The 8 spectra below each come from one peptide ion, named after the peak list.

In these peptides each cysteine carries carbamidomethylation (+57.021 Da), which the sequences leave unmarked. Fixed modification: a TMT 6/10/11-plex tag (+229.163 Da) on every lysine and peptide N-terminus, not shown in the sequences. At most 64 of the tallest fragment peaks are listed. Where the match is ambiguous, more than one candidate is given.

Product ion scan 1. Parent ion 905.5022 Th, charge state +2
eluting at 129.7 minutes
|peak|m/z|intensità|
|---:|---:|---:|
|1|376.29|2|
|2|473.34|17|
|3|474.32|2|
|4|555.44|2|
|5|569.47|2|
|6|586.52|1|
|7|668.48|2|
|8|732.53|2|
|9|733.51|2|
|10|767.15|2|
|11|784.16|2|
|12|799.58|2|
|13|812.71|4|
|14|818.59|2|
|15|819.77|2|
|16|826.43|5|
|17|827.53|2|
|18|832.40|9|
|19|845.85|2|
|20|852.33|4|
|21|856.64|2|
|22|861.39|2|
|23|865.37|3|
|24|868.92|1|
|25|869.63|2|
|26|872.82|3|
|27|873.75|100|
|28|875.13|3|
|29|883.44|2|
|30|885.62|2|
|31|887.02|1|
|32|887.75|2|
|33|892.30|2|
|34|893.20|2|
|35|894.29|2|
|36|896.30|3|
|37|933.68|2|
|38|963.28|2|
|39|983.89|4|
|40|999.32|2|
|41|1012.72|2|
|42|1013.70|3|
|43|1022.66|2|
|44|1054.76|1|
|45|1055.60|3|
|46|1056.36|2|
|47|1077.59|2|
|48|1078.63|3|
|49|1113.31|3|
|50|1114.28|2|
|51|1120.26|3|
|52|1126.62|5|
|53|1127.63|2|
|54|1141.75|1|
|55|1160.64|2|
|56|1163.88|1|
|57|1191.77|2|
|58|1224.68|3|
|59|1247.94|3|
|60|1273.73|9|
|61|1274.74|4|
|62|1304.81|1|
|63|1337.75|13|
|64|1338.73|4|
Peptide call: M(+15.99)ELLGCQFIPK (confidence 90%)
Fragment annotation: y2 (473.34); b9 (1337.75); b9 M+1 (1338.73); y7 (1078.63); b8 (1224.68); y2 M+1 (474.32); b4 (732.53)

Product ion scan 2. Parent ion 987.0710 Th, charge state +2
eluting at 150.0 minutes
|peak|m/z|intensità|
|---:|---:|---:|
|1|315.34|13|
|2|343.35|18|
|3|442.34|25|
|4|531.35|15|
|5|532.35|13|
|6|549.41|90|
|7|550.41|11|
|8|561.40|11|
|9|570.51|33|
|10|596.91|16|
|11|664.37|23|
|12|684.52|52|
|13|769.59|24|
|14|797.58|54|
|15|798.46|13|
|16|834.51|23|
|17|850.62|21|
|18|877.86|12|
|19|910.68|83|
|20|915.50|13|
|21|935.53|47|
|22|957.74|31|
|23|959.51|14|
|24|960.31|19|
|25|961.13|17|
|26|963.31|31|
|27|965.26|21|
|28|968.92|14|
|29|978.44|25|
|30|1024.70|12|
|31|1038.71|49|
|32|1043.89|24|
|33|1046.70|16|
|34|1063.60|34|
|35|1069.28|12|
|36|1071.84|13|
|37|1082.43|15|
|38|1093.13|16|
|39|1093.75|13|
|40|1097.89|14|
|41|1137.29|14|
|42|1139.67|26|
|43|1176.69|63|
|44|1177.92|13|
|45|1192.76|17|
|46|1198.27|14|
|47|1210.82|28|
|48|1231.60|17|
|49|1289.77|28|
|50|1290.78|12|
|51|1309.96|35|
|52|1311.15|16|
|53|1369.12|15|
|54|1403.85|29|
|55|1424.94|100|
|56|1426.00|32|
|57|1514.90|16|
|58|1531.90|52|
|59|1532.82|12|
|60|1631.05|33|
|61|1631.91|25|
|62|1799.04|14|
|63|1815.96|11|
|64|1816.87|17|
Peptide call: LVQNIIQTAVDQFVR (confidence 99%)
Fragment annotation: b11 (1424.94); y4 (549.41); b6 (910.68); y10 (1176.69); b5 (797.58); y13 (1531.90); b4 (684.52); b7 (1038.71); y8 (935.53); b10 (1309.96); y9 (1063.60); y14 (1631.05); b3 (570.51); b11 M+1 (1426.00); y12 (1403.85); b9 (1210.82); y11 (1289.77); b8 (1139.67); y14 M+1 (1631.91); b2 (442.34); precursor-H2O(2+) (978.44); a5 (769.59); y5 (664.37); y7 (834.51); b1 (343.35); b9-H2O (1192.76); y13-NH3 (1514.90); b10 M+1 (1311.15); y4-H2O (531.35); b14 (1799.04); a1 (315.34); b5 M+1 (798.46); y11 M+1 (1290.78); y13 M+1 (1532.82); y4 M+1 (550.41)

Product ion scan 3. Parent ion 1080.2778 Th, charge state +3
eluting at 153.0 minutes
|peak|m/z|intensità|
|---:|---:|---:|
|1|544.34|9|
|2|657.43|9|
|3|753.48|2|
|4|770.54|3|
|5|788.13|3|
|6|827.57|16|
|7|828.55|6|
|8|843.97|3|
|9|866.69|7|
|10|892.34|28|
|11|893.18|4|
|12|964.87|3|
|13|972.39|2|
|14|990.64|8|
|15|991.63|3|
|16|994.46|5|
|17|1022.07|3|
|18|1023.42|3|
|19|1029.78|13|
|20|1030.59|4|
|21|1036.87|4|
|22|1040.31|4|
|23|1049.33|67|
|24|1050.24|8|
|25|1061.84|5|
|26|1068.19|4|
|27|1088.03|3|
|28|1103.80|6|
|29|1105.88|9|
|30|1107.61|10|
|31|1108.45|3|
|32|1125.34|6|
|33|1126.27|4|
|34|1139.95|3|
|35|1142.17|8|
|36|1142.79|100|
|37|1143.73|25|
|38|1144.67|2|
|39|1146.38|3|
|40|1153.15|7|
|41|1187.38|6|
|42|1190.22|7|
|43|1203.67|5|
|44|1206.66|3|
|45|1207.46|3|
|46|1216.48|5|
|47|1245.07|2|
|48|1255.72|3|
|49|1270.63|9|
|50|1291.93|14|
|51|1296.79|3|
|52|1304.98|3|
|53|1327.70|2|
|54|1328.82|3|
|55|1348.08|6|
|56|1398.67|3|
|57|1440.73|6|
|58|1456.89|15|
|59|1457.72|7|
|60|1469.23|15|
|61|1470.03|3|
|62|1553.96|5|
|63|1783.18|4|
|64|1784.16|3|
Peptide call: IVPVDIYIPGCPPTAEALLYGILQLQR (confidence 99%)
Fragment annotation: b8 (1142.79); y19(2+) (1049.33); y16(2+) (892.34); b8 M+1 (1143.73); y7 (827.57); b11 (1456.89); b25(2+) (1469.23); b22(2+) (1291.93); b7 (1029.78); y11-NH3 (1270.63); y20(2+) (1105.88); y4 (544.34); y5 (657.43); y8 (990.64); b6 (866.69); b11 M+1 (1457.72); y9 (1103.80); y7 M+1 (828.55); y21(2+) (1187.38); b19(2+) (1125.34); b12 (1553.96); y16 (1783.18); b7 M+1 (1030.59); y8 M+1 (991.63); y6 (770.54); y16 M+1 (1784.16); b10 (1296.79)

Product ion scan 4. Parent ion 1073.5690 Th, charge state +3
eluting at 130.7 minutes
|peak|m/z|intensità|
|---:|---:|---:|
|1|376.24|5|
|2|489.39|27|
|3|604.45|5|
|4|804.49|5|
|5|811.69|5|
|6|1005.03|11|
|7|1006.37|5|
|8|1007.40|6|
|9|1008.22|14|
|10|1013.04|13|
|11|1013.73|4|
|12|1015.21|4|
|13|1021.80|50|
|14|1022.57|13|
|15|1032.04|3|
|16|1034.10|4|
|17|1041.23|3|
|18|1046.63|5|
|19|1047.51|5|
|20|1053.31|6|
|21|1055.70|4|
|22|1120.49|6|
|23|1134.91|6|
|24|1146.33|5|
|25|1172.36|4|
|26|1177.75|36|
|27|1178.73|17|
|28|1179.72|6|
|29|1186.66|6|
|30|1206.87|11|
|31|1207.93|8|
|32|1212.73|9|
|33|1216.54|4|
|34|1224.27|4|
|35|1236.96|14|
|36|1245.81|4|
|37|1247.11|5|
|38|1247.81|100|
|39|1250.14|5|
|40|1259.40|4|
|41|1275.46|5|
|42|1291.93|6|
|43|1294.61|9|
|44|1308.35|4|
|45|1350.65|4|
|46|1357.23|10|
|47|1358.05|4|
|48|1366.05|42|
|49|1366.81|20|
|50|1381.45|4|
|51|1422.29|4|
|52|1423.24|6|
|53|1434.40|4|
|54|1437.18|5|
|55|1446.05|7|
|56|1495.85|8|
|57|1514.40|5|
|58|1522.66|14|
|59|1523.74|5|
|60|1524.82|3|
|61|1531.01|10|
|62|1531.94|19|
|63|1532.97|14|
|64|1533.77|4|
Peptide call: TQGSSTSWFGSNQSKPEFTVDLK (confidence 90%)
Fragment annotation: b15(2+) (1021.80); b21(2+) (1366.05); y8 (1177.75); y2 (489.39); y8 M+1 (1178.73); y14(2+) (1005.03); y3 (604.45); y5 (804.49); y1 (376.24); b22(2+) (1422.29); b20(2+) (1308.35)

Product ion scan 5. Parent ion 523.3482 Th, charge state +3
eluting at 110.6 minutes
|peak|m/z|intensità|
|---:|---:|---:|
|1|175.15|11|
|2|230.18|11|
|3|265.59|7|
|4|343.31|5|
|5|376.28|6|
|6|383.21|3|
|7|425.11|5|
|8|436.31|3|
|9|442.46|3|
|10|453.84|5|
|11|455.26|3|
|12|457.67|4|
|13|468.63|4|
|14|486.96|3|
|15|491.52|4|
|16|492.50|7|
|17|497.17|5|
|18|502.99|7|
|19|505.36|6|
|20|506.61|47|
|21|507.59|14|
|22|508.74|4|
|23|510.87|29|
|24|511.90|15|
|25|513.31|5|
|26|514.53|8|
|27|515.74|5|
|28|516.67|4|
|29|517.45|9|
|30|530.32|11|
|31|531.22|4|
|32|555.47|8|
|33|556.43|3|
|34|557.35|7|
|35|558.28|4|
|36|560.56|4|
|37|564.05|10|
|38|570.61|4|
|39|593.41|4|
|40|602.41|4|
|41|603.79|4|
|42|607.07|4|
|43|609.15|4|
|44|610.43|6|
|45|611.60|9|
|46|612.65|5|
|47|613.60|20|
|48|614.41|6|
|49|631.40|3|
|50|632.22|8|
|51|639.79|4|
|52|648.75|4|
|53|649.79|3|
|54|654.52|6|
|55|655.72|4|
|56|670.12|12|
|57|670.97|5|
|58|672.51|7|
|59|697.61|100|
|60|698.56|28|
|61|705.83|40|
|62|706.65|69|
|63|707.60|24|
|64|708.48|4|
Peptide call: LVLVKPLGDR (confidence 99%)
Fragment annotation: b9(2+) (697.61); b5(2+) (506.61); y9(2+) (613.60); y1 (175.15); y8(2+) (564.05); b7(2+) (611.60); precursor-H2O(3+) (517.45); b3 (555.47); y5 (557.35); b4 (654.52); b1 (343.31); b3 M+1 (556.43)

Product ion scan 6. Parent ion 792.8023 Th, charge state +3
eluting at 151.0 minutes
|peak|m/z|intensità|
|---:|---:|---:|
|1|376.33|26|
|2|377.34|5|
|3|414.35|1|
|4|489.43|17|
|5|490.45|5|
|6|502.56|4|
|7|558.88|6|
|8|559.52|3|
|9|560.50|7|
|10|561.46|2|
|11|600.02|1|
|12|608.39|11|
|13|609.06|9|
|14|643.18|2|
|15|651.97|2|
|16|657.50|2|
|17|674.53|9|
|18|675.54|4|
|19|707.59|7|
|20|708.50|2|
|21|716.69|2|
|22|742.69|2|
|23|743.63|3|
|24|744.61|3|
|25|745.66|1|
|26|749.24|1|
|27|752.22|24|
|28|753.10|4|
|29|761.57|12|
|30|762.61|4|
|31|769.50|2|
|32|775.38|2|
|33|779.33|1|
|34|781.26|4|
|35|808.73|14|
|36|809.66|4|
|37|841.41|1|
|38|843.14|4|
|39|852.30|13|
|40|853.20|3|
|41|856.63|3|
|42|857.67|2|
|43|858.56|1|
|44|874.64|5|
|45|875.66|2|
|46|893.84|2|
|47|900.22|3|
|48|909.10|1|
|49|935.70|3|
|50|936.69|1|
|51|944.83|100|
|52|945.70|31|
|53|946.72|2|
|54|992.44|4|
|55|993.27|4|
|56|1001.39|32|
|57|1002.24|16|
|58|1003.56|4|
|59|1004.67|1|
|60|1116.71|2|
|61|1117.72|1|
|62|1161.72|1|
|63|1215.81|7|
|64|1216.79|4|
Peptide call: AISGLANFLVSEALSNALK (confidence 99%)
Fragment annotation: b17(2+) (944.83); b18(2+) (1001.39); y7 (945.70); y1 (376.33); b13(2+) or y12-H2O(2+) (752.22); y2 (489.43); b14(2+) (808.73); b15(2+) (852.30); y5 (761.57); b10(2+) (608.39); y4 (674.53); b12-H2O(2+) (707.59); y3 (560.50); b10 (1215.81); b9(2+) (558.88); y6 (874.64); y2 M+1 (490.45); y1 M+1 (377.34); y4 M+1 (675.54); y5 M+1 (762.61); b15-H2O(2+) (843.14); b10 M+1 (1216.79); b8 (1003.56); y5-NH3 (744.61); b16-H2O(2+) (900.22); b17-H2O(2+) (935.70); b9 (1116.71); y6 M+1 (875.66); b12(2+) (716.69); y4-NH3 (657.50); y7 M+1 (946.72); y3 M+1 (561.46); b9 M+1 (1117.72); b8 M+1 (1004.67); y9 (1161.72); y5-NH3 M+1 (745.66)

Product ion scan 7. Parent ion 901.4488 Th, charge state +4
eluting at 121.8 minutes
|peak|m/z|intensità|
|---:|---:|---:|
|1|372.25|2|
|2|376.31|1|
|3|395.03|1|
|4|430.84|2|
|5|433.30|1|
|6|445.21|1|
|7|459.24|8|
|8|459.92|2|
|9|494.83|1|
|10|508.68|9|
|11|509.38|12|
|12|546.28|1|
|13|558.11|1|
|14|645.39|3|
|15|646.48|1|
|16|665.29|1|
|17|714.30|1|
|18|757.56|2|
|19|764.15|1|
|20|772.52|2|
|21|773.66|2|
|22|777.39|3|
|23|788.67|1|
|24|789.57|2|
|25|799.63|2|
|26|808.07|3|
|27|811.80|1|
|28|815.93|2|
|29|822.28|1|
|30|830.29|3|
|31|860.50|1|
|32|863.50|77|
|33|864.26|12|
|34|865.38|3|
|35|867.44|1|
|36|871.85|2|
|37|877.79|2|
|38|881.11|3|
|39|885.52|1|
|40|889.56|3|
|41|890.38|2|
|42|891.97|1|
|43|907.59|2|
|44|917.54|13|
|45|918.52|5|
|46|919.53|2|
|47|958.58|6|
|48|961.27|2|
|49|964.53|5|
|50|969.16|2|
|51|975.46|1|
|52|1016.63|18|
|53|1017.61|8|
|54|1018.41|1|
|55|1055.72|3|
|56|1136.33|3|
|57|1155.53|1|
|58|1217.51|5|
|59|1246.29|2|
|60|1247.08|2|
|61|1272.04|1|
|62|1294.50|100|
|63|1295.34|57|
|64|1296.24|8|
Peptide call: NTTVSGAGVPGPLPDFGLEESGHSNSTITTSSTR (confidence 90%)
Fragment annotation: y25(2+) (1294.50); y25(3+) (863.50); b9 (1016.63); b8 (917.54); b9(2+) (508.68); b9 M+1 (1017.61); b8(2+) (459.24); b8 M+1 (918.52); y23(2+) (1217.51); b4 (645.39); a8 (889.56); b4 M+1 (646.48)

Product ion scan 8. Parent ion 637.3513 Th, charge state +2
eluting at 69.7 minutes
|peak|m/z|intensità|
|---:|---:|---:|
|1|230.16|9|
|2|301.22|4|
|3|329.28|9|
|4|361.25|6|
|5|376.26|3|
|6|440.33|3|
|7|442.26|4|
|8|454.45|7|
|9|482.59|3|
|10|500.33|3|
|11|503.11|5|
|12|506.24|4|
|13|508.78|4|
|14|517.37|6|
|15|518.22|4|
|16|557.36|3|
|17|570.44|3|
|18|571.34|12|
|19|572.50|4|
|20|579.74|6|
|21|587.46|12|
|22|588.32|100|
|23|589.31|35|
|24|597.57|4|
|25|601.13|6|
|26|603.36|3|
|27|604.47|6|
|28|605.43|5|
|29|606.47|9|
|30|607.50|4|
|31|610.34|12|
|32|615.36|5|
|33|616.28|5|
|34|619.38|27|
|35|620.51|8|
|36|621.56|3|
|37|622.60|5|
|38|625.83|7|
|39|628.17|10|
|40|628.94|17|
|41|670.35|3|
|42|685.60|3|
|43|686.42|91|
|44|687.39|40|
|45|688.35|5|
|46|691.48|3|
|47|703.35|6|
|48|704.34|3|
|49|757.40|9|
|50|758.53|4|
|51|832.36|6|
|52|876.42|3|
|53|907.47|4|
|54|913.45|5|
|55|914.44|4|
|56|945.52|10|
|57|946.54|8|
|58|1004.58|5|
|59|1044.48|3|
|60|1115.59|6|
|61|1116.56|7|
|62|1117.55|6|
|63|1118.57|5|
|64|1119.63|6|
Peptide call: VLEDAPSGTR (confidence 98%)
Fragment annotation: y6 (588.32); b4 (686.42); b4 M+1 (687.39); y6 M+1 (589.31); b3 (571.34); precursor-H2O(2+) (628.17); y9 (945.52); b5 (757.40); b1 (329.28); y8 (832.36); y7 (703.35); y5 (517.37); b5 M+1 (758.53); b3 M+1 (572.50); b2 (442.26); a1 (301.22); y5-NH3 (500.33); y7 M+1 (704.34)

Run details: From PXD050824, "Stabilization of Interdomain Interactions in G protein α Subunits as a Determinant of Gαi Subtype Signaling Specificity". Species sampled: Homo sapiens. Digestion of the proteins employed trypsin. The instrument in this experiment was Orbitrap Fusion; ions were fragmented by CID. The fragment scans are low resolution (about ±0.5 m/z).